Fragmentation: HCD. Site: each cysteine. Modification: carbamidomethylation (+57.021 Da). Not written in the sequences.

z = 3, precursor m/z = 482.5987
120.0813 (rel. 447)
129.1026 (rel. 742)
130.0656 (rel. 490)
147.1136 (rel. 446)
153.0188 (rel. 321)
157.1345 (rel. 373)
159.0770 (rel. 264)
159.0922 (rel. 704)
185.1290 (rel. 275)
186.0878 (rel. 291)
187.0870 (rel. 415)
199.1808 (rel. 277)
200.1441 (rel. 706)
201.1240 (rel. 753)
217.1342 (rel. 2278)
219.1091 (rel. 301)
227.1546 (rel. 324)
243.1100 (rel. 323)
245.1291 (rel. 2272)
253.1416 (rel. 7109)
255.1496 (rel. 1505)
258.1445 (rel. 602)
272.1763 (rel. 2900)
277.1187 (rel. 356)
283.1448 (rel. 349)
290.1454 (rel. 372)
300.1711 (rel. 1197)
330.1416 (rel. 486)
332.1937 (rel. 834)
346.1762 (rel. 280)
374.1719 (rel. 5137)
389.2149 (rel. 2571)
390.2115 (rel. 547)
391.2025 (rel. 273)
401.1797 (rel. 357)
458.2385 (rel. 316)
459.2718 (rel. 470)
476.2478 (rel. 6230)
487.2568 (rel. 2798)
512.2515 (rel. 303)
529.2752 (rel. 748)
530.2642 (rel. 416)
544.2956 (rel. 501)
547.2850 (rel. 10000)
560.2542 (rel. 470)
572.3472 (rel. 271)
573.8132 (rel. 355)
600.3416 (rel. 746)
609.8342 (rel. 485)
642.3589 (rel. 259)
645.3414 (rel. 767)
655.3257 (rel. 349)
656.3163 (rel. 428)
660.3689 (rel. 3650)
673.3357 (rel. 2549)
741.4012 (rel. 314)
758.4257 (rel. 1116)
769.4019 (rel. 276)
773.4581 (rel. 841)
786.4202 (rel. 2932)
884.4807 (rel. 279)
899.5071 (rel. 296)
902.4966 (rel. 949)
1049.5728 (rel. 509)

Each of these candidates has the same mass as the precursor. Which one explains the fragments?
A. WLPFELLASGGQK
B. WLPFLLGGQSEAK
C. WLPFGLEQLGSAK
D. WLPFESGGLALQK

The answer is WLPFELLASGGQK, option A. A count of matched b and y ions gives 15 for A, 6 for B, 6 for C and 8 for D.

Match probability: 99%
Annotated peaks: y1 (147.1136) | y3 (332.1937) | y4 (389.2149) | y5 (476.2478) | y6 (547.2850) | y7 (660.3689) | y8 (773.4581) | y9 (902.4966) | y10 (1049.5728) | y11²⁺ (573.8132) | b2 (300.1711) | b4 (544.2956) | b5 (673.3357) | b6 (786.4202) | b7 (899.5071) | y1-H2O (129.1026) | y2-NH3 (258.1445) | y5-H2O (458.2385) | y6-H2O (529.2752) | y7-H2O (642.3589) | y9-H2O (884.4807) | b5-H2O (655.3257) | a2 (272.1763) | a5 (645.3414) | a6 (758.4257) | internal LA-CO (157.1345) | internal AS (159.0770) | internal LA (185.1290) | internal GQ (186.0878) | internal PF-CO (217.1342) | internal GGQ (243.1100) | internal PF (245.1291) | internal FE (277.1187) | internal SGGQ (330.1416) | internal PFE (374.1719) | internal LPFE (487.2568) | internal PFELL (600.3416) | imm. F (120.0813) | imm. W (159.0922)